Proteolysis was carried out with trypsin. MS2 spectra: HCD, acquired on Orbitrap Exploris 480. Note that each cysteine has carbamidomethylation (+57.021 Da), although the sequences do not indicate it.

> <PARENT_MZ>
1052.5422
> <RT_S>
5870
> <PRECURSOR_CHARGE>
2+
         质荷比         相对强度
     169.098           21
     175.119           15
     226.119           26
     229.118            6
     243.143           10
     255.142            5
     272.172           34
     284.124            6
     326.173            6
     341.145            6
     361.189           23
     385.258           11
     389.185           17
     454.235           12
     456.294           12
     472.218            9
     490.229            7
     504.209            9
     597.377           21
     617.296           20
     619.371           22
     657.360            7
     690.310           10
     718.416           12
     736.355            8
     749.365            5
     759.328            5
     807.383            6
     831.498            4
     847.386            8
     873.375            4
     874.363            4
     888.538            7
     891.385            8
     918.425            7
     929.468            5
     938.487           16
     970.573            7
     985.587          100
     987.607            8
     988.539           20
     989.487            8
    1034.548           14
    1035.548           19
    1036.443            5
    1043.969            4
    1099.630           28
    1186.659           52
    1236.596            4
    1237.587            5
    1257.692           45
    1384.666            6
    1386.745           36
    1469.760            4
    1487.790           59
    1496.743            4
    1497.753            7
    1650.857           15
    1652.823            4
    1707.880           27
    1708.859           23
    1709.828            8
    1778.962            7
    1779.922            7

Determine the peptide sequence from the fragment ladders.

The precursor's neutral mass is 2103.070 Da, given m/z 1052.5422 and charge 2+.

y ladder as read from the C-terminus, with water plus a proton (19.018) as the base:
y1 175.119: +156.101 = R
y2 272.172: +97.053 = P
y3 385.258: +113.086 = L/I
y4 456.294: +71.036 = A
y ion 888.538: +432.244 = an unresolved gap
y ion 985.587: +97.049 = P
y ion 1099.630: +114.043 = N
y ion 1186.659: +87.029 = S
y ion 1257.692: +71.033 = A
y ion 1386.745: +129.053 = E
y ion 1487.790: +101.045 = T
y ion 1650.857: +163.067 = Y
y ion 1707.880: +57.023 = G
Subtract the last y ion from the whole peptide (MH+): 396.20 = an unresolved gap

b ladder (N-terminus first), start = proton (1.007):
b2 229.118: +228.111 = a gap consistent with D + L/I, or E + V, or M + P
b3 326.173: +97.055 = P
b ion 454.235: +128.062 = a gap consistent with Q, or A + G
b ion 617.296: +163.061 = Y
b ion 847.386: +230.090 = a gap consistent with E + T, or M + V
b ion 918.425: +71.039 = A

b 326.173 plus y 1707.880 differs from the neutral mass plus two protons by 71.03 = A

So far the sequence reads {228.111}PAGYTEASNP{432.244}ALPR, with masses in place of the unread parts. Each L may be isoleucine.

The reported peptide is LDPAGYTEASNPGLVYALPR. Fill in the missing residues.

LD weighs 228.111, for the gap of 228.111.
GLVY weighs 432.237, for the gap of 432.244.
Calculated mass 2103.064 Da; observed 2103.070 Da.

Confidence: 0.99
Labelled peaks: 169.098 [internal-PA]; 175.119 [y(1)]; 226.119 [internal-PAG]; 229.118 [b(2)]; 255.142 [y(2)-NH3]; 272.172 [y(2)]; 284.124 [internal-DPA]; 326.173 [b(3)]; 341.145 [internal-DPAG]; 385.258 [y(3)]; 389.185 [internal-PAGY]; 454.235 [b(5)]; 456.294 [y(4)]; 490.229 [internal-PAGYT]; 617.296 [b(6)]; 847.386 [b(8)]; 888.538 [y(8)]; 918.425 [b(9)]; 938.487 [y(18)++]; 985.587 [y(9)]; 1099.630 [y(10)]; 1186.659 [y(11)]; 1257.692 [y(12)]; 1386.745 [y(13)]; 1487.790 [y(14)]; 1650.857 [y(15)]; 1707.880 [y(16)]